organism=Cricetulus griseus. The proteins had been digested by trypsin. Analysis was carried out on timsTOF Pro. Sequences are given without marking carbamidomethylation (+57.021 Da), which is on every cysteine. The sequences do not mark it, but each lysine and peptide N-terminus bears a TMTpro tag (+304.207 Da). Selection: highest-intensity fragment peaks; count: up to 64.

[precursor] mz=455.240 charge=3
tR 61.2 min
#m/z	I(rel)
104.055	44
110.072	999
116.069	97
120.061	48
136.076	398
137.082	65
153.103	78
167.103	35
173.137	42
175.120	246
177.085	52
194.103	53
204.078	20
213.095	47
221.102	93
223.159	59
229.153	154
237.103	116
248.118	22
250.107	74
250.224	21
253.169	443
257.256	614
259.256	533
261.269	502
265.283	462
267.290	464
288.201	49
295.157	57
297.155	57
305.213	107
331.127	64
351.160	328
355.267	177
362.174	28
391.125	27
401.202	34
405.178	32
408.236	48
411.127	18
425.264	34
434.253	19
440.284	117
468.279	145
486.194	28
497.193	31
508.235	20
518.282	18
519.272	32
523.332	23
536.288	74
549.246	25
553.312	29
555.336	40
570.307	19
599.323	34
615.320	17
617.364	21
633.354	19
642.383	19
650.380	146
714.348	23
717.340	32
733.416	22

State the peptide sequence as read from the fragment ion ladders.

The precursor has m/z 455.240 and charge 3+, which gives a neutral mass of 1362.698 Da.

y ions in order from the C-terminus, measured from water plus a proton (19.018):
y1 175.120: +156.102 = R
y2 288.201: +113.081 = L/I
y3 425.264: +137.063 = H
y5 650.380: +225.116 = a gap that could be P + Q
Intact peptide (MH+) less the final y ion: 713.33 = an unresolved gap

With a proton (1.007) as the starting point, the b ladder from the N-terminus reads:
b1 468.279: +467.272 = Y with the terminal +304.21
b2 599.323: +131.044 = M
b3 714.348: +115.025 = D

Combined: YMD[225.116 Da]HLR. These steps give only the mass of each gap. L is written for L/I.

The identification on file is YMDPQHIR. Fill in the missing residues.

Gap 225.116 -> PQ (225.111)
Calculated mass 1362.704 Da; observed 1362.698 Da.

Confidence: 99%
Matched peaks:
imm. H: 110.07
imm. Y: 136.08
y1: 175.12
y5: 650.38
b1: 468.28
a1: 440.28
intact tag: 305.21
y4-NH3: 536.29
y2: 288.20
y3-NH3: 408.24
imm. M: 104.06
b2: 599.32
y3: 425.26
b3: 714.35
y5-NH3: 633.35